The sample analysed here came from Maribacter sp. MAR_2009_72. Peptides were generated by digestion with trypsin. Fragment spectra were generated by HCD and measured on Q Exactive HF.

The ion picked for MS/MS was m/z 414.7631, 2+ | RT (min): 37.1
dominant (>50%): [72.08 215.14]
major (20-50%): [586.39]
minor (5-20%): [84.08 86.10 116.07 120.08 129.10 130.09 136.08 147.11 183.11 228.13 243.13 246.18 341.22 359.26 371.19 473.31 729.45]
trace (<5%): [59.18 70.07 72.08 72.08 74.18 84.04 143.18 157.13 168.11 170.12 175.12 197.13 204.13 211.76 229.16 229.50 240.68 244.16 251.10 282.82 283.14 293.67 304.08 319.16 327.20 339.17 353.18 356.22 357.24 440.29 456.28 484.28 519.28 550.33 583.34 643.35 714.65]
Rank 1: VE(me)INLVK
Probability correct: 90%
Other candidates: none found
Molecular formula: C38H69N9O11
Theoretical neutral mass: 827.5117 Da
Mass error: -0.0 ppm
Cleavages seen: 6 of 6
Precursor neutral mass: 827.512 Da
Residues the ladder does not order: none
Peak assignments: 72.08 = imm V | 84.08 = imm K-NH3 | 86.10 = imm L/I | 129.10 = y1-H2O | 130.09 = y1-NH3 | 147.11 = y1 | 215.14 = a2 | 228.13 = int IN | 229.16 = y2-NH3 | 243.13 = b2 | 246.18 = y2 | 327.20 = int NLV | 341.22 = int INL | 353.18 = int E(me)IN-H2O | 356.22 = b3 | 359.26 = y3 | 371.19 = int E(me)IN | 440.29 = int INLV | 456.28 = y4-NH3 | 473.31 = y4 | 484.28 = int E(me)INL | 583.34 = b5 | 586.39 = y5 | 729.45 = y6